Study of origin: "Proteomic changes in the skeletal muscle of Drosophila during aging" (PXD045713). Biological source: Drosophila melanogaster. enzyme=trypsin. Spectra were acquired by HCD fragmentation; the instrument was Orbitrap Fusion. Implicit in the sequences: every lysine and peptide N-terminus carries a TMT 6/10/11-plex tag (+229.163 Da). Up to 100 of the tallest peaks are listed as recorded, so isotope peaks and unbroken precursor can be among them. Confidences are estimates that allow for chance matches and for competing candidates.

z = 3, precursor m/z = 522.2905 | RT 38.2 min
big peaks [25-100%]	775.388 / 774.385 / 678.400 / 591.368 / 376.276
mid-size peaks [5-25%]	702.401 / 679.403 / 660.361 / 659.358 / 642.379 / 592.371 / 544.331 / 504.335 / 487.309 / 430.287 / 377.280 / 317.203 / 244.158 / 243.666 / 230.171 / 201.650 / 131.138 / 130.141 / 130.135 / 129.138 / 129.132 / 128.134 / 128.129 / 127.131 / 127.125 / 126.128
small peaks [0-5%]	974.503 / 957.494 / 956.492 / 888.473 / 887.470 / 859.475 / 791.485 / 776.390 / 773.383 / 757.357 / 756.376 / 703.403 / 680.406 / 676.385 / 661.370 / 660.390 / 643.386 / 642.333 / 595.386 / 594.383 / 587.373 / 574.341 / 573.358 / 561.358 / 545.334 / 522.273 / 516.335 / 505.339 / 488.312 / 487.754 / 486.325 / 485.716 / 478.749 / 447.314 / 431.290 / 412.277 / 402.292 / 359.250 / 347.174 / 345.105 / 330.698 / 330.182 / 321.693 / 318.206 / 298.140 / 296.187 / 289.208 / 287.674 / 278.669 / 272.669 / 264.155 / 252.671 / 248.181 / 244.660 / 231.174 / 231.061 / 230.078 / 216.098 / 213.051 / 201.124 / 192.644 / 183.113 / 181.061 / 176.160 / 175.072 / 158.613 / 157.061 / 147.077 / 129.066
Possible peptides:
  SINDDISSQK [0.99]
Modifications: only the fixed ones | Molecular formula: C60[13C]8H115N15[15N]2O24 | Error: -0.8 ppm | Explained intensity: 90% | Cleavages seen: 9 of 9 | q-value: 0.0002 | Source protein: Short stop, isoform H (shot, A1Z9J3) | Residues: 7023-7032 | Protein's organism: Drosophila melanogaster
Ions assigned:
- 126.128: reporter
- 127.125: reporter
- 127.131: reporter
- 128.129: reporter
- 128.134: reporter
- 129.132: reporter
- 129.138: reporter
- 130.135: reporter
- 130.141: reporter
- 131.138: reporter
- 147.077: SS-CO internal
- 157.061: SS-H2O internal
- 175.072: SS internal
- 183.113: IS-H2O internal
- 201.124: IS internal
- 216.098: SQ internal
- 230.078: ND internal
- 230.171: whole tag
- 231.061: DD internal
- 231.174: whole tag 13C
- 244.158: y2-NH3++
- 244.660: y2-NH3++ 13C
- 252.671: y2++
- 287.674: y3-NH3++
- 289.208: a1
- 296.187: y3++
- 317.203: b1
- 318.206: b1 13C
- 330.698: y4-H2O++
- 345.105: NDD internal
- 359.250: y1-NH3
- 376.276: y1
- 377.280: y1 13C
- 402.292: a2
- 412.277: b2-H2O
- 430.287: b2
- 431.290: b2 13C
- 486.325: y2-H2O
- 487.309: y2-NH3
- 488.312: y2-NH3 13C
- 504.335: y2
- 505.339: y2 13C
- 516.335: a3
- 544.331: b3
- 545.334: b3 13C
- 573.358: y3-H2O
- 574.341: y3-NH3
- 591.368: y3
- 592.371: y3 13C
- 642.333: b4-NH3
- 659.358: b4
- 660.361: b4 13C
- 660.390: y4-H2O
- 661.370: b4 13C2
- 678.400: y4
- 679.403: y4 13C
- 680.406: y4 13C2
- 756.376: b5-H2O
- 757.357: b5-NH3
- 774.385: b5
- 775.388: b5 13C
- 776.390: b5 13C2
- 791.485: y5
- 859.475: a6
- 887.470: b6
- 888.473: b6 13C
- 956.492: b7-H2O
- 957.494: b7-H2O 13C
- 974.503: b7